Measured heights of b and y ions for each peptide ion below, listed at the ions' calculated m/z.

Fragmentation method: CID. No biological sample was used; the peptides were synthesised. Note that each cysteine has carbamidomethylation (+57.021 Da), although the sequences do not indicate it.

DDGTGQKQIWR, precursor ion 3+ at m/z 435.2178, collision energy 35
175.1190 -- 2 "y1"
231.0612 -- 24 "b2"
237.6448 -- 2 "y3 2+"
288.0826 -- 3 "b3"
301.6741 -- 5 "y4 2+"
351.6563 -- 3 "b7 2+"
361.1983 -- 40 "y2"
365.7216 -- 11 "y5 2+"
389.1303 -- 9 "b4"
415.6856 -- 16 "b8 2+"
446.1518 -- 2 "b5"
458.2616 -- 46 "y7 2+"
472.2276 -- 12 "b9 2+"
474.2823 -- 21 "y3"
508.7854 -- 16 "y8 2+"
537.2961 -- 100 "y9 2+"
565.2673 -- 3 "b10 2+"
574.2103 -- 5 "b6"
594.8096 -- 5 "y10 2+"
602.3409 -- 6 "y4"
702.3053 -- 3 "b7"
830.3639 -- 3 "b8"

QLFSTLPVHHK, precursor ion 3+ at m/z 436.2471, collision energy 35
242.1499 -- 7 "b2"
284.1717 -- 3 "y2"
309.1795 -- 100 "y5 2+"
365.7216 -- 21 "y6 2+"
416.2454 -- 28 "y7 2+"
421.2306 -- 7 "y3"
459.7614 -- 83 "y8 2+"
520.2991 -- 7 "y4"
533.2957 -- 100 "y9 2+"
580.8142 -- 17 "b10 2+"
589.8376 -- 3 "y10 2+"
617.3518 -- 62 "y5"

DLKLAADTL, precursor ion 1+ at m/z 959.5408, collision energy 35
357.2133 -- 9 "b3"
470.2973 -- 33 "b4"
490.2508 -- 1 "y5"
541.3344 -- 36 "b5"
603.3348 -- 15 "y6"
612.3715 -- 57 "b6"
727.3985 -- 100 "b7"
731.4298 -- 27 "y7"
828.4462 -- 81 "b8"
844.5139 -- 59 "y8"

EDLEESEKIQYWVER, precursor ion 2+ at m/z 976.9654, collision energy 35
304.1616 -- 1 "y2"
358.1609 -- 3 "b3"
403.2299 -- 7 "y3"
487.2035 -- 3 "b4"
561.3087 -- 3 "y8 2+"
589.3093 -- 26 "y4"
601.2828 -- 1 "b10 2+"
616.2460 -- 6 "b5"
669.3461 -- 4 "y10 2+"
703.2781 -- 3 "b6"
733.8674 -- 22 "y11 2+"
752.3726 -- 33 "y5"
775.8541 -- 4 "b12 2+"
798.3887 -- 16 "y12 2+"
832.3207 -- 10 "b7"
854.9307 -- 100 "y13 2+"
880.4312 -- 70 "y6"
889.9096 -- 3 "b14 2+"
912.4442 -- 55 "y14 2+"
960.4156 -- 14 "b8"
993.5153 -- 57 "y7"
1073.4998 -- 17 "b9"
1121.6102 -- 36 "y8"
1201.5583 -- 10 "b10"
1250.6528 -- 16 "y9"
1337.6848 -- 33 "y10"
1364.6216 -- 6 "b11"
1466.7274 -- 13 "y11"
1550.7009 -- 3 "b12"
1595.7700 -- 3 "y12"
1649.7693 -- 1 "b13"
1778.8119 -- 7 "b14"

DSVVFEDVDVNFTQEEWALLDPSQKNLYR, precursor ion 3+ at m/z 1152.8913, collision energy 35
401.2031 -- 3 "b4"
548.2715 -- 2 "b5"
560.7909 -- 2 "y9 2+"
617.3329 -- 2 "y10 2+"
673.8750 -- 3 "y11 2+"
677.3141 -- 4 "b6"
709.3936 -- 2 "y12 2+"
792.3410 -- 6 "b7"
891.4094 -- 10 "b8"
908.4948 -- 1 "y7"
931.4758 -- 3 "y15 2+"
995.5051 -- 4 "y16 2+"
1005.5476 -- 23 "y8"
1006.4364 -- 22 "b9"
1046.0289 -- 19 "y17 2+"
1105.5048 -- 14 "b10"
1119.5631 -- 26 "y18 2+"
1120.5746 -- 23 "y9"
1176.5846 -- 96 "y19 2+"
1219.5477 -- 3 "b11"
1233.6586 -- 3 "y10"
1283.6322 -- 100 "y21 2+"
1333.1665 -- 31 "y22 2+"
1346.7427 -- 1 "y11"
1366.6161 -- 3 "b12"
1390.6799 -- 51 "y23 2+"
1417.7798 -- 2 "y12"
1446.6824 -- 10 "b25 2+"
1455.2013 -- 48 "y24 2+"
1578.2697 -- 1 "y26 2+"

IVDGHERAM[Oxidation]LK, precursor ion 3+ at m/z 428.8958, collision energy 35
213.1598 -- 6 "b2"
479.2504 -- 12 "y8 2+"
536.7639 -- 100 "y9 2+"
586.2980 -- 20 "y10 2+"

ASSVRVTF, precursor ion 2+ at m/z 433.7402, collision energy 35
159.0764 -- 24 "b2"
166.0863 -- 97 "y1"
267.1339 -- 30 "y2"
351.2007 -- 51 "b7 2+"
354.7056 -- 35 "y6 2+"
366.2024 -- 8 "y3"
398.2216 -- 19 "y7 2+"
501.2780 -- 11 "b5"
522.3035 -- 41 "y4"
600.3464 -- 30 "b6"
621.3719 -- 24 "y5"
701.3940 -- 95 "b7"
708.4039 -- 100 "y6"
795.4359 -- 5 "y7"

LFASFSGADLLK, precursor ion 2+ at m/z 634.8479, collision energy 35
260.1969 -- 7 "y2"
261.1598 -- 36 "b2"
332.1969 -- 15 "b3"
373.2809 -- 9 "y3"
419.2289 -- 11 "b4"
425.7371 -- 2 "y8 2+"
488.3079 -- 12 "y4"
504.7717 -- 6 "y10 2+"
559.3450 -- 7 "y5"
566.2973 -- 16 "b5"
578.3058 -- 10 "y11 2+"
616.3665 -- 49 "y6"
653.3293 -- 5 "b6"
703.3985 -- 71 "y7"
710.3508 -- 2 "b7"
781.3879 -- 3 "b8"
850.4669 -- 38 "y8"
896.4149 -- 6 "b9"
937.4989 -- 51 "y9"
1008.5360 -- 100 "y10"
1009.4989 -- 64 "b10"
1122.5830 -- 9 "b11"
1155.6045 -- 3 "y11"